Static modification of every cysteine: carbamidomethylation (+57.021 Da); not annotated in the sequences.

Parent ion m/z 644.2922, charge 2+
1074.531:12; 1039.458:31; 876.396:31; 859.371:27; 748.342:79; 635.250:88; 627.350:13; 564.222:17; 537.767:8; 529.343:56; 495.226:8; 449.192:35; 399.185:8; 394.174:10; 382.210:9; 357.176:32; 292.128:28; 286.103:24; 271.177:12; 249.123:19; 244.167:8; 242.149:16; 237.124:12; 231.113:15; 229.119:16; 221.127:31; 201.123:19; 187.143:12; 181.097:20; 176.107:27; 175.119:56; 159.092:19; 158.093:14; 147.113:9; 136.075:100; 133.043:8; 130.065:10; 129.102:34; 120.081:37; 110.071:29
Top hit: FTYQIADCNR (prob. 99%)
Modifications: only the fixed ones
Share of listed intensity explained: 62%
Backbone bonds with an ion: 7 of 9
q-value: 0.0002
Protein match: Cubilin (CUBN, O60494)
Observed mass: 1286.570 Da
Peptide ends: one end was not made by the enzyme
Residues the ladder does not order: F1-T2, C8-N9
Ions assigned: imm F = 120.081; imm C(cam) = 133.043; imm Y = 136.075; y1-NH3 = 158.093; y1 = 175.119; a2 = 221.127; b2-H2O = 231.113; int QI = 242.149; b2 = 249.123; int YQ = 292.128; b3-H2O = 394.174; y3 = 449.192; y4 = 564.222; y5 = 635.250; y6 = 748.342; y7-NH3 = 859.371; y7 = 876.396; y8 = 1039.458

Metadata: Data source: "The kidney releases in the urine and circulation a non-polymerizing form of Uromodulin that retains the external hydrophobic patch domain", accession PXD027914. The origin of the sample is Homo sapiens. Recorded for this sample: material: urine; method: Orbitrap Exploris 480, FAIMS 3 compensation voltages, 180 min gradient. Protease: trypsin. The data were collected using HCD fragmentation.